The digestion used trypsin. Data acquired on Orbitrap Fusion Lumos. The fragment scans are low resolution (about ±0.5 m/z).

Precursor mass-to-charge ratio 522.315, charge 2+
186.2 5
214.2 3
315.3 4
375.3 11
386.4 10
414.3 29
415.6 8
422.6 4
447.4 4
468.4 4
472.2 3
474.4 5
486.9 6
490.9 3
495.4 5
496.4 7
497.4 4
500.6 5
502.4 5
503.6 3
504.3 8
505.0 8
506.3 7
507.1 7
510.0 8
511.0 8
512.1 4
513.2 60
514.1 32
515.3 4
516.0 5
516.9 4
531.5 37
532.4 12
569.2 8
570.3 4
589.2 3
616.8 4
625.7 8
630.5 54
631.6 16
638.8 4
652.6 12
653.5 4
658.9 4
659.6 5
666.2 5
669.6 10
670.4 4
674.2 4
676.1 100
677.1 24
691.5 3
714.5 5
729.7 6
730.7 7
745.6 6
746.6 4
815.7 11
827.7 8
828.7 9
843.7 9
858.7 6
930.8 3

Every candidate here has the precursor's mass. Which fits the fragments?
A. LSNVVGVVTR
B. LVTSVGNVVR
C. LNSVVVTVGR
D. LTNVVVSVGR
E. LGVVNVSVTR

Option A. Ion types: b and y; matched: 13 for A, 4 for B, 7 for C, 4 for D and 3 for E.

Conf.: firm, 99%
Fragment matches: b3 at 315.3, y3 at 375.3, a4 at 386.4, b4 at 414.3, y4 at 474.4, b5-H2O at 495.4, b5-NH3 at 496.4, prec-H2O 2+ at 513.2, y5 at 531.5, y5 M+1 at 532.4, y6 at 630.5, y6 M+1 at 631.6, b7 at 669.6, b7 M+1 at 670.4, y7 at 729.7, y8 at 843.7